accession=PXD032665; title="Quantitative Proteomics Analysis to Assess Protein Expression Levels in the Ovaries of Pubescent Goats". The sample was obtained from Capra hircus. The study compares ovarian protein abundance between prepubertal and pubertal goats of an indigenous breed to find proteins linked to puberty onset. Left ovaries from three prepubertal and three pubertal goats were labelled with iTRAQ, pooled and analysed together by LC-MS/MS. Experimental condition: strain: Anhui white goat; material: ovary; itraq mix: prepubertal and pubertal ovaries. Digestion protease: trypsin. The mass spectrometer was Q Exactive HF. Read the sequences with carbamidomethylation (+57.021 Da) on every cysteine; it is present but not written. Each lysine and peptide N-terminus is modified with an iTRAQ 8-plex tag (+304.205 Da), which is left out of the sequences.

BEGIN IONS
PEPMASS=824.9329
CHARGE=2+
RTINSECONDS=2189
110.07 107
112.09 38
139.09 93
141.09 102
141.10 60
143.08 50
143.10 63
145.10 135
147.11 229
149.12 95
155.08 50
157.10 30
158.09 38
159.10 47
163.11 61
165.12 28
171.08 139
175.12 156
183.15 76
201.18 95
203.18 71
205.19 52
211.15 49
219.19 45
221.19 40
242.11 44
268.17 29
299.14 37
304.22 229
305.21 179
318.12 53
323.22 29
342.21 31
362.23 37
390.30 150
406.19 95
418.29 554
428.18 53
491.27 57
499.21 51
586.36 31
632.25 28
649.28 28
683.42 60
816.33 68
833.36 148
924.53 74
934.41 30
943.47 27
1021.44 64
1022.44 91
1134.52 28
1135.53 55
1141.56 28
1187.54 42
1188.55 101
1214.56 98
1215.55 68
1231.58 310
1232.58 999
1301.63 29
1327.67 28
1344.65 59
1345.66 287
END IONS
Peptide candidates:
1. LPLSTPSNEACR (near certain, 99%)
Calculated monoisotopic mass: 1647.8557 Da | Precursor error: -2.7 ppm | Bond coverage: 8 of 11 | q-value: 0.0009 | Measured neutral mass: 1647.851 Da | Residues whose order the peaks leave open: P6-S7, N8-E9, A10-C11
Matched peaks: 112.09 (immonium R-NH3); 158.09 (y_1-NH3); 175.12 (y_1); 299.14 (PSN internal); 318.12 (y_2-NH3); 390.30 (a_1); 406.19 (y_3); 418.29 (b_1); 428.18 (PSNE internal); 499.21 (PSNEA internal); 632.25 (y_5-NH3); 649.28 (y_5); 816.33 (y_7-NH3); 833.36 (y_7); 934.41 (y_8); 1021.44 (y_9); 1134.52 (y_10); 1231.58 (y_11)